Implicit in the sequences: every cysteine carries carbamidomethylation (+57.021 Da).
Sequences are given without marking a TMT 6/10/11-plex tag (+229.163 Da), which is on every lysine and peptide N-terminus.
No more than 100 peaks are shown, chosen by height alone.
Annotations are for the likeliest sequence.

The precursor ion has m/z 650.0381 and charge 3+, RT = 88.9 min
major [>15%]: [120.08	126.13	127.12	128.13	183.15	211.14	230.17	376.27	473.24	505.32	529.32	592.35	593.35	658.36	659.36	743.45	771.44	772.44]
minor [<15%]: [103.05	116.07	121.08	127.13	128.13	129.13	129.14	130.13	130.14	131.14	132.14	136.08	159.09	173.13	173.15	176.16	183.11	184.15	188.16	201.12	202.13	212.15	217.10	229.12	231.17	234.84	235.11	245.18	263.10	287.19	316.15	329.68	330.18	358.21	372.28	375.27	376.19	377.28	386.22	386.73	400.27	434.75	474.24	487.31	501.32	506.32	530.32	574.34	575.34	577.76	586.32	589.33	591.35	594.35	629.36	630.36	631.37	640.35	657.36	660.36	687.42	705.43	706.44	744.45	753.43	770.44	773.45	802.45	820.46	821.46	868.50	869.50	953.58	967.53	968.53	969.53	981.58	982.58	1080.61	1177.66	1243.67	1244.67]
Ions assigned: 658.36 b4 | 592.35 y3 | 771.44 b5 | 183.15 internal IP-CO | 376.27 y1 | 505.32 y2 | 473.24 internal PIFD | 772.44 b5 isotope | 659.36 b4 isotope | 120.08 immonium F | 211.14 internal IP | 230.17 whole tag | 128.13 tag reporter | 127.12 tag reporter | 529.32 b3 | 743.45 a5 | 126.13 tag reporter | 593.35 y3 isotope | 705.43 y4 | 630.36 a4 | 131.14 tag reporter | 130.13 tag reporter | 820.46 y5 | 128.13 tag reporter | 967.53 y6 | 130.14 tag reporter | 129.14 tag reporter | 201.12 internal IS | 981.58 b7 | 129.13 tag reporter | 263.10 internal FD | 1243.67 b9 | 968.53 y6 isotope | 506.32 y2 isotope | 400.27 b2 | 474.24 internal PIFD isotope | 868.50 b6 | 821.46 y5 isotope | 744.45 a5 isotope | 377.28 y1 isotope | 1244.67 b9 isotope | 982.58 b7 isotope | 773.45 b5 2nd isotope | 631.37 a4 isotope | 706.44 y4 isotope | 574.34 y3-H2O | 358.21 internal PIF | 530.32 b3 isotope | 184.15 internal IP-CO isotope | 501.32 a3 | 372.28 a2 | 753.43 b5-H2O | 235.11 internal FD-CO | 487.31 y2-H2O | 660.36 b4 2nd isotope | 287.19 b1 | 212.15 internal IP isotope | 376.19 internal IFD | 594.35 y3 2nd isotope | 687.42 y4-H2O | 121.08 immonium F isotope | 231.17 whole tag isotope | 869.50 b6 isotope | 1177.66 y8 | 127.13 tag reporter | 953.58 a7 | 316.15 internal DIS | 1080.61 y7 | 173.13 internal IS-CO | 640.35 b4-H2O | 589.33 y8++ | 229.12 internal DI | 586.32 internal PIFDI | 969.53 y6 2nd isotope | 183.11 internal IS-H2O | 202.13 internal IS isotope | 575.34 y3-H2O isotope | 132.14 tag reporter isotope | 802.45 y5-H2O
Putative peptide: GLEEIPIFDISEK [0.99]
PTMs: only the fixed ones
Error: -2.3 ppm
Intensity explained: 96%
Bonds covered: 12 of 12
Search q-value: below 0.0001
Precursor neutral mass: 1947.092 Da
Stretches of unproven order: none

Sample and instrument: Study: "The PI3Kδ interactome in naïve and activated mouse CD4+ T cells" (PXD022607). Taxonomy: Mus musculus. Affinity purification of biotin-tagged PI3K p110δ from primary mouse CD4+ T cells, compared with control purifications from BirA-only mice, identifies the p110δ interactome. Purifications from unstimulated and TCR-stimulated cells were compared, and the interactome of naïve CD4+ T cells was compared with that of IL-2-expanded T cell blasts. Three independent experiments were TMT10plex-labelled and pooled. Conditions of this sample: material: CD4+ T cell blasts; extract: streptavidin affinity purification; mixed: p110δ-AviTag vs control pull-down, unstimulated vs TCR-stimulated. The peptides come from proteins digested with trypsin. These are HCD spectra acquired on Q Exactive Plus.